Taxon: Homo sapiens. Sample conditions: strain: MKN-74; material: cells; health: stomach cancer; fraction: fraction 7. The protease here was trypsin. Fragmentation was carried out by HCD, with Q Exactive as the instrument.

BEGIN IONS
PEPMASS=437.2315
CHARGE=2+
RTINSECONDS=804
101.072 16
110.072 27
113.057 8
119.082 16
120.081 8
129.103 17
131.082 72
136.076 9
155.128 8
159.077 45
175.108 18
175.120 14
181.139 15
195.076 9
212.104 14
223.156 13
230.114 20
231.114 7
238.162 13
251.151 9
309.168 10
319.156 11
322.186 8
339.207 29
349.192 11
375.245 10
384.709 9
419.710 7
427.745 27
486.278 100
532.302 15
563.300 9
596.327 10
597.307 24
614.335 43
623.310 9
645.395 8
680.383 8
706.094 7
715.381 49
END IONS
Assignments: y1+ +R(+6.02) (181.139), y2+ +G (238.162), y3+ +T (339.207), y4+ +F (486.278), y5+ +Q (614.335), y6+ +T (715.381), b2+ +SA (159.077), y3-NH3+ (322.186), y5-H2O+ (596.327), y5-NH3+ (597.307), y6-H2O++ (349.192), y7-H2O++ (384.709), a2+ (131.082), int. TQ-H2O (212.104), int. TQ (230.114), Q immonium (101.072), F immonium (120.081)
Proposed peptide: SATQFTGR(+6.02)
Estimated confidence: 0.99
PTMs: a heavy SILAC label on R8 | Chemical formula: C30[13C]6H58N12O13 | Precursor mass error: +4.2 ppm | Cleavages seen: 6 of 7 | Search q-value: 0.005 | Protein match: NAD(P)H-hydrate epimerase (NAXE, Q8NCW5) | Taxon: Homo sapiens | Observed mass: 872.448 Da | Order not fixed by the main ion series: S1-A2